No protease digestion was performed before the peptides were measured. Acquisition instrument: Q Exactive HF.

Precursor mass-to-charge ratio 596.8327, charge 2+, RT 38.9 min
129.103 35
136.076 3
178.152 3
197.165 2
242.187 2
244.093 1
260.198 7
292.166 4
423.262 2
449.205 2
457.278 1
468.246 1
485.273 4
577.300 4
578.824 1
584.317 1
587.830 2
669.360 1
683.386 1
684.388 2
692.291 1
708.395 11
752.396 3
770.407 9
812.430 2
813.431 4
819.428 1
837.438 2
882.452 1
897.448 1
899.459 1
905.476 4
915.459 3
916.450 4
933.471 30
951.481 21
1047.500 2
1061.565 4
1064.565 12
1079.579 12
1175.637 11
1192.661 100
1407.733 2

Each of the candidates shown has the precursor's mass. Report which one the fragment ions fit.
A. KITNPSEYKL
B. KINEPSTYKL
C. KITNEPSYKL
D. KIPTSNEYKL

KINEPSTYKL, choice B. Matched b and y ions by option: 9 for A, 12 for B, 10 for C and 8 for D.

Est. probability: 0.99
Fragment assignments: 1192.661: parent, 933.471: b(8), 951.481: y(8), 1064.565: y(9), 708.395: y(6), 770.407: b(7), 260.198: y(2), 905.476: a(8), 577.300: internal PSTYK, 916.450: b(8)-NH3, 1061.565: b(9), 485.273: b(4), 915.459: b(8)-H2O, 136.076: Imm-Y, 752.396: b(7)-H2O, 423.262: y(3), 587.830: parent-H2O^2, 242.187: b(2), 449.205: internal PSTY, 837.438: y(7), 457.278: a(4), 669.360: b(6), 819.428: y(7)-H2O, 468.246: b(4)-NH3